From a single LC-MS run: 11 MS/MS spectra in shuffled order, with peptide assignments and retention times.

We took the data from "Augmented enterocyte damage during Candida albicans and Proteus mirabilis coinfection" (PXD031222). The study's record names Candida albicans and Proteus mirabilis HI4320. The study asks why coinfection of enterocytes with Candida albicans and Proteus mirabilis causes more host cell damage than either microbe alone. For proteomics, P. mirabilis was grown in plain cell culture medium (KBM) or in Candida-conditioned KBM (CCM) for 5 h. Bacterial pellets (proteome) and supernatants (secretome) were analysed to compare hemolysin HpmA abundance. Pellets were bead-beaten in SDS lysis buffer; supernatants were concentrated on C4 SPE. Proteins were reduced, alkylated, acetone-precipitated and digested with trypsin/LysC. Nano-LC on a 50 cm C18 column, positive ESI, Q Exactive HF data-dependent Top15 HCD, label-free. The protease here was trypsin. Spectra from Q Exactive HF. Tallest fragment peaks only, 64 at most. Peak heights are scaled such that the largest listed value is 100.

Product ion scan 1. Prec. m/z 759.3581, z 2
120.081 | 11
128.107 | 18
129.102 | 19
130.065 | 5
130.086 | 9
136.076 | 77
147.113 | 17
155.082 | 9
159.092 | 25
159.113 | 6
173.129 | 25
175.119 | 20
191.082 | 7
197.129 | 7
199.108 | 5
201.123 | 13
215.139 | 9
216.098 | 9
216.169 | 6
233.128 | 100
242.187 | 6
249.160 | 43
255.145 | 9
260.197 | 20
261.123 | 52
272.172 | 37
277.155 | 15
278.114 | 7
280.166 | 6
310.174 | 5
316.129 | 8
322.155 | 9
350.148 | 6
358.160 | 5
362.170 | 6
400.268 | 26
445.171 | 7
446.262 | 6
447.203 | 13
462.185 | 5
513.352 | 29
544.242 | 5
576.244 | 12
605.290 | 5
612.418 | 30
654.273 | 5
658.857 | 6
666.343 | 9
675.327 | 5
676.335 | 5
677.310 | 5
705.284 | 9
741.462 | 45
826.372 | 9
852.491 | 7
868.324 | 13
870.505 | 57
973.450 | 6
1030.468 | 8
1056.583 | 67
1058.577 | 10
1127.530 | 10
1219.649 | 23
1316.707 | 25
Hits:
1. LYNPGFC(+57.02)GYADLK [firm]
Assigned peaks: 120.081 is imm. F, 129.102 is y1-H2O, 130.086 is y1-NH3, 136.076 is imm. Y, 147.113 is y1, 242.187 is y2-H2O, 249.160 is a2, 260.197 is y2, 277.155 is b2, 446.262 is y4, 462.185 is internal PGFC(+57.02), 666.343 is y6, 826.372 is y7, 973.450 is y8, 1030.468 is y9, 1127.530 is y10
Apparently also in the isolation window: VTPYWEEVIKPR, 2+, precursor 758.91. Ions: 175.119 is y1, 201.123 is b2, 272.172 is y2, 400.268 is y3, 513.352 is y4, 612.418 is y5, 741.462 is y6, 870.505 is y7, 1056.583 is y8, 1219.649 is y9, 1316.707 is y10
RT (min): 90.1

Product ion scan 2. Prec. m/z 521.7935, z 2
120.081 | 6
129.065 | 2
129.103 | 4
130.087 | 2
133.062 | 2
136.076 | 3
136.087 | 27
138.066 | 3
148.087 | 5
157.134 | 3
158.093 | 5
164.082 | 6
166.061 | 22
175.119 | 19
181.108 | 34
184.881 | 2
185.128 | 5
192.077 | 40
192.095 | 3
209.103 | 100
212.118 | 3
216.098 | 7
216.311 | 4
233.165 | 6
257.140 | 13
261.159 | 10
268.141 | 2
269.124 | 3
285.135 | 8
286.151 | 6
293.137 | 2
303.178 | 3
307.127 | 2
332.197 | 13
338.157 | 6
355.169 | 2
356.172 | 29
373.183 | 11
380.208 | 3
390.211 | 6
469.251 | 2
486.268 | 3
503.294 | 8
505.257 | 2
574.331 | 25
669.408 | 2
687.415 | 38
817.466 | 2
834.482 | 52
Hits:
1. AHFIALSQR [firm]
Assigned peaks: 120.081 is imm. F, 157.134 is internal IA-CO, 158.093 is y1-NH3, 175.119 is y1, 181.108 is a2, 185.128 is internal IA, 209.103 is b2, 216.098 is internal SQ, 233.165 is internal FI-CO, 257.140 is internal HF-CO, 261.159 is internal FI, 285.135 is internal HF, 286.151 is y2-NH3, 303.178 is y2, 332.197 is internal FIA, 338.157 is b3-H2O, 356.172 is b3, 373.183 is y3-NH3, 390.211 is y3, 469.251 is b4, 503.294 is y4, 574.331 is y5, 669.408 is y6-H2O, 687.415 is y6, 834.482 is y7
RT (min): 31.6

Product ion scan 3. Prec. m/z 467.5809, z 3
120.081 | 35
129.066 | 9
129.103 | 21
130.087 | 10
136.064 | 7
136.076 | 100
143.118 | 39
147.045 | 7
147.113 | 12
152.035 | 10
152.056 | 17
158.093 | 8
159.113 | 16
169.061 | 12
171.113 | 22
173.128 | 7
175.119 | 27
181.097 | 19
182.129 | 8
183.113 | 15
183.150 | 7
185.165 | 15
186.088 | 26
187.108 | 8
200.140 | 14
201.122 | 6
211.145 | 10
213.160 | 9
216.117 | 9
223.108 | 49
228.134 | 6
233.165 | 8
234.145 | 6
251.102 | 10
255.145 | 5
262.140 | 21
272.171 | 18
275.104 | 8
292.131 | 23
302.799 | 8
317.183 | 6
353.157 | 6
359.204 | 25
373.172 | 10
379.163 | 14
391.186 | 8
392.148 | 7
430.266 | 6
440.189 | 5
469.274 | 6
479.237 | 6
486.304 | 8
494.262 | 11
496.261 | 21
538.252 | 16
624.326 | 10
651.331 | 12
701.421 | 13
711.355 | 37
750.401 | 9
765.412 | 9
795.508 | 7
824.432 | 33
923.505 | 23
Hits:
1. VSYQVLSQHSPR [firm]
Assigned peaks: 136.076 is imm. Y, 158.093 is y1-NH3, 159.113 is a2, 175.119 is y1, 187.108 is b2, 255.145 is y2-NH3, 272.171 is y2, 353.157 is internal SQH, 359.204 is y3, 379.163 is internal SYQ, 440.189 is internal SQHS, 479.237 is y4-NH3, 496.261 is y4, 624.326 is y5, 651.331 is y11²⁺, 711.355 is y6, 824.432 is y7, 923.505 is y8
RT (min): 36.7

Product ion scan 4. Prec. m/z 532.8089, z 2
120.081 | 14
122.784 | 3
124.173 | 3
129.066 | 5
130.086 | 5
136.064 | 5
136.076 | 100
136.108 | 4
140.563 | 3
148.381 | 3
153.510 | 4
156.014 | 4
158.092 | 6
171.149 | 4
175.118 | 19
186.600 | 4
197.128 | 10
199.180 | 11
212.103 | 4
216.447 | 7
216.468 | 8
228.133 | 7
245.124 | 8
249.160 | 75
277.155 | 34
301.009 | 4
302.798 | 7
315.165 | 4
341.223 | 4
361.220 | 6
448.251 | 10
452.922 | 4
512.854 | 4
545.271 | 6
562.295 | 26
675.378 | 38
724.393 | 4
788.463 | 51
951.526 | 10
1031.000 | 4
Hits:
1. LYLLNSVSR [firm]
Assigned peaks: 136.076 is imm. Y, 158.092 is y1-NH3, 175.118 is y1, 228.133 is internal LN, 245.124 is y2-NH3, 249.160 is a2, 277.155 is b2, 315.165 is internal LNS, 361.220 is y3, 448.251 is y4, 545.271 is y5-NH3, 562.295 is y5, 675.378 is y6, 788.463 is y7, 951.526 is y8
RT (min): 67.5

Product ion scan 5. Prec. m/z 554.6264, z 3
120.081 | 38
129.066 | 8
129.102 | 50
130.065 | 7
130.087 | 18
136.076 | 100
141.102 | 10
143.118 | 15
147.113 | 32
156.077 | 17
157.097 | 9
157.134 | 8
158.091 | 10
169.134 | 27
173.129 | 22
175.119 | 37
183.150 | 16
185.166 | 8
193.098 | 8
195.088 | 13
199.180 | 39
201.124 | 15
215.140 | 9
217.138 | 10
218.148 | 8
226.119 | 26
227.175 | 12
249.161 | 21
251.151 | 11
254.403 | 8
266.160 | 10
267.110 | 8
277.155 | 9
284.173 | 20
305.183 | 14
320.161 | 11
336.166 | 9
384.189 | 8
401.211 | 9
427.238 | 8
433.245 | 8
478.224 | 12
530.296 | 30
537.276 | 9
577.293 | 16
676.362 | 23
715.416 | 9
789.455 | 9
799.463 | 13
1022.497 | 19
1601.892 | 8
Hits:
1. ILYLHGFNSSPQSAK [firm]
Assigned peaks: 120.081 is imm. F, 129.102 is y1-H2O, 130.087 is y1-NH3, 136.076 is imm. Y, 147.113 is y1, 199.180 is a2, 201.124 is y2-NH3, 218.148 is y2, 227.175 is b2, 305.183 is y3, 384.189 is internal PQSA, 433.245 is y4, 530.296 is y5, 1022.497 is y10
RT (min): 56.0

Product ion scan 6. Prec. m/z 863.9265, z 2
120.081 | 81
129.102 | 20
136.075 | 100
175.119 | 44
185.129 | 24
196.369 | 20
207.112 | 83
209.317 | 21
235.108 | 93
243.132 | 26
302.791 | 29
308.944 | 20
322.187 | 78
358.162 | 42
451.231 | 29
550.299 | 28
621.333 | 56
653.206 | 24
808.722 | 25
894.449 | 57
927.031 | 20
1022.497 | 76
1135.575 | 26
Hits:
1. YALEDLQC(+57.02)IAVEFR [firm]
Assigned peaks: 120.081 is imm. F, 136.075 is imm. Y, 175.119 is y1, 185.129 is internal AL, 207.112 is a2, 235.108 is b2, 243.132 is internal LE, 322.187 is y2, 358.162 is internal LED, 451.231 is y3, 550.299 is y4, 621.333 is y5, 894.449 is y7
RT (min): 156.4

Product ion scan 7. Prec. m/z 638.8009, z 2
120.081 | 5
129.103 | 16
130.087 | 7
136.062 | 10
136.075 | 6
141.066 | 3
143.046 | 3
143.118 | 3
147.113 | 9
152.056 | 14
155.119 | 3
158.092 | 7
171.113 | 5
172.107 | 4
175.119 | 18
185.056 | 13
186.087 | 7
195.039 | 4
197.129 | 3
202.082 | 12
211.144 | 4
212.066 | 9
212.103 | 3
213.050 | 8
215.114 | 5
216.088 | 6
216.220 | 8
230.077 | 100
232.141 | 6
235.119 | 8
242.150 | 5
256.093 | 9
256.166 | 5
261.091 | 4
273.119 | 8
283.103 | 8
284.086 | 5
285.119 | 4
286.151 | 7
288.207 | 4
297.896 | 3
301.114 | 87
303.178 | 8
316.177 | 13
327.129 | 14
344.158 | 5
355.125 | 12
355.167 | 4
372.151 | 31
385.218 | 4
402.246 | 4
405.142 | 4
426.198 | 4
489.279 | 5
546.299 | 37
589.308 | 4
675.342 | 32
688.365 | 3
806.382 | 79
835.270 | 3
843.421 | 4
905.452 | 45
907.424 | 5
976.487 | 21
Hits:
1. DNAAVMEGSVAGR [firm]
Assigned peaks: 143.118 is internal AV-CO, 158.092 is y1-NH3, 171.113 is internal AV, 175.119 is y1, 186.087 is internal NA, 202.082 is a2, 212.066 is b2-H2O, 213.050 is b2-NH3, 215.114 is y2-NH3, 230.077 is b2, 232.141 is y2, 242.150 is internal AAV, 261.091 is internal ME, 273.119 is a3, 283.103 is b3-H2O, 284.086 is b3-NH3, 286.151 is y3-NH3, 301.114 is b3, 303.178 is y3, 344.158 is a4, 355.125 is b4-NH3, 372.151 is b4, 385.218 is y4-NH3, 402.246 is y4, 405.142 is internal MEGS, 489.279 is y5, 546.299 is y6, 675.342 is y7, 806.382 is y8, 905.452 is y9, 976.487 is y10
RT (min): 36.9

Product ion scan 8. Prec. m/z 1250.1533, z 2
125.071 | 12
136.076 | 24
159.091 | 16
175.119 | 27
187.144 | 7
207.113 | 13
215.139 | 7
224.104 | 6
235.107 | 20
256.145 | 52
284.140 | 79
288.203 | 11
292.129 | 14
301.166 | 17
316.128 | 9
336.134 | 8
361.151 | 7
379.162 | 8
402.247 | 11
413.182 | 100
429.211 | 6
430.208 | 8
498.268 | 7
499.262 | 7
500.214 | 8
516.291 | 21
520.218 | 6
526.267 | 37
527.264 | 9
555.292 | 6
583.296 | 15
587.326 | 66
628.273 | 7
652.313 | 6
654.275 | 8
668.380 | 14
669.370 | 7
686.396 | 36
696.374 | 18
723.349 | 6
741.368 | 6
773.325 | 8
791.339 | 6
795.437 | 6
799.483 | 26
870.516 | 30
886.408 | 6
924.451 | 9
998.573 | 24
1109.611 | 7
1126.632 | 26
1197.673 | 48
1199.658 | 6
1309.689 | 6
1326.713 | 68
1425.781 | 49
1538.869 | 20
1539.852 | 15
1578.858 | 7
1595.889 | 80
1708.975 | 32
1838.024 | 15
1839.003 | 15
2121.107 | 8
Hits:
1. YAGSPWELGLVEAQQALVANNLR [firm]
Assigned peaks: 136.076 is imm. Y, 159.091 is imm. W, 175.119 is y1, 207.113 is a2, 235.107 is b2, 256.145 is internal PW-CO, 284.140 is internal PW, 288.203 is y2, 292.129 is b3, 316.128 is internal WE, 361.151 is b4-H2O, 379.162 is b4, 402.247 is y3, 413.182 is internal PWE, 429.211 is internal WEL, 499.262 is y4-NH3, 500.214 is internal SPWE, 516.291 is y4, 526.267 is internal PWEL, 587.326 is y5, 669.370 is y6-NH3, 686.396 is y6, 696.374 is internal PWELGL, 773.325 is b7-H2O, 791.339 is b7, 799.483 is y7, 870.516 is y8, 886.408 is b8-H2O, 998.573 is y9, 1109.611 is y10-NH3, 1126.632 is y10, 1197.673 is y11, 1309.689 is y12-NH3, 1326.713 is y12, 1425.781 is y13, 1538.869 is y14, 1578.858 is y15-NH3, 1595.889 is y15, 1708.975 is y16, 1838.024 is y17
RT (min): 168.7

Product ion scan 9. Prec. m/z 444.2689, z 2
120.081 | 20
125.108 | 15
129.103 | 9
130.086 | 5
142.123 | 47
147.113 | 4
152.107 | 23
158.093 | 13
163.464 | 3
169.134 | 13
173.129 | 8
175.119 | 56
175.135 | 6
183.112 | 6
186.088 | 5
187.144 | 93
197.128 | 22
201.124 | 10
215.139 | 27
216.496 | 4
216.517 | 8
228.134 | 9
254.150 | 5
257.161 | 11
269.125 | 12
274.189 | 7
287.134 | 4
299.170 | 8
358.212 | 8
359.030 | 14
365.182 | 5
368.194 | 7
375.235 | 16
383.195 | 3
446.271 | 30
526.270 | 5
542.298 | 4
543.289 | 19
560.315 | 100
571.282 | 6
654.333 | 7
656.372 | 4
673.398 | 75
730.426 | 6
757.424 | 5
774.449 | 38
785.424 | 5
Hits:
1. LTINATVR [firm]
Assigned peaks: 158.093 is y1-NH3, 173.129 is internal TV-CO, 175.119 is y1, 183.112 is internal TV-H2O, 186.088 is internal NA, 187.144 is a2, 197.128 is b2-H2O, 201.124 is internal TV, 215.139 is b2, 228.134 is internal IN, 257.161 is y2-NH3, 269.125 is internal NAT-H2O, 274.189 is y2, 287.134 is internal NAT, 299.170 is internal INA, 358.212 is y3-NH3, 375.235 is y3, 446.271 is y4, 543.289 is y5-NH3, 560.315 is y5, 656.372 is y6-NH3, 673.398 is y6, 757.424 is y7-NH3, 774.449 is y7
RT (min): 37.8

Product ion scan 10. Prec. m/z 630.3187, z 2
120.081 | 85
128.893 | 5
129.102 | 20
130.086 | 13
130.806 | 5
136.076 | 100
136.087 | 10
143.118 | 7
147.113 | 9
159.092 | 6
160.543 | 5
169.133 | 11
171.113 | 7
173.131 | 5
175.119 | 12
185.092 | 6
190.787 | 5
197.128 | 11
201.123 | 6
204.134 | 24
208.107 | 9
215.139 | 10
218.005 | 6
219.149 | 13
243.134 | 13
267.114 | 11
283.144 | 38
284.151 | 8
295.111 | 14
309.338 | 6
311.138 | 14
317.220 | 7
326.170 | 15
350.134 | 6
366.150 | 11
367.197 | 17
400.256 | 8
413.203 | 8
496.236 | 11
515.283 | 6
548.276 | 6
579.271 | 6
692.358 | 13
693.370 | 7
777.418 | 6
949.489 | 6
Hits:
1. YFGLSPVEYGK [firm]
Assigned peaks: 120.081 is imm. F, 129.102 is y1-H2O, 130.086 is y1-NH3, 136.076 is imm. Y, 143.118 is internal GL-CO, 147.113 is y1, 169.133 is internal PV-CO, 171.113 is internal GL, 185.092 is internal SP, 197.128 is internal PV, 201.123 is internal LS, 204.134 is y2, 283.144 is a2, 311.138 is b2, 326.170 is internal PVE, 350.134 is internal EYG, 367.197 is y3, 413.203 is internal SPVE, 496.236 is y4, 692.358 is y6, 949.489 is y9
RT (min): 88.4

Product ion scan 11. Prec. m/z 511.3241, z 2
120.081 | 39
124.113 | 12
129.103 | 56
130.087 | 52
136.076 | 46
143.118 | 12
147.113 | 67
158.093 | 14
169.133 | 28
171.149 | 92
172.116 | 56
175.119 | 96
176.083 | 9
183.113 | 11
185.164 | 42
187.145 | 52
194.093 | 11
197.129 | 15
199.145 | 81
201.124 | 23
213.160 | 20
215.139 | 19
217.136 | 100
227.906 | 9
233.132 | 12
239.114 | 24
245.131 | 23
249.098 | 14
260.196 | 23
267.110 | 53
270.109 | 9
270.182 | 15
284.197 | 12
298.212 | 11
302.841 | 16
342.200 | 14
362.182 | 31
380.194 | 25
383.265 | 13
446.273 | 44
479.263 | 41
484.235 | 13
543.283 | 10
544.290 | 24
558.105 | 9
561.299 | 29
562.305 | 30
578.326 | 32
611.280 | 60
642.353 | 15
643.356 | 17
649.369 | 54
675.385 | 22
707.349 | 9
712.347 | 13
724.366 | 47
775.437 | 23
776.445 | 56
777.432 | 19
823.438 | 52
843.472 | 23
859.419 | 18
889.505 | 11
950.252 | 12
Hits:
1. HELVVALIK [firm]
Assigned peaks: 129.103 is y1-H2O, 130.087 is y1-NH3, 147.113 is y1, 239.114 is a2, 249.098 is b2-H2O, 260.196 is y2, 267.110 is b2, 270.182 is internal VVA, 284.197 is internal VAL, 342.200 is internal ELV, 362.182 is b3-H2O, 380.194 is b3, 383.265 is internal LVVA, 479.263 is b4, 578.326 is b5, 649.369 is b6
Apparently also in the isolation window: VVVIGYTDR, 2+, precursor 511.29. Ions: 175.119 is y1, 199.145 is b2, 298.212 is b3, 611.280 is y5, 724.366 is y6, 823.438 is y7
RT (min): 56.7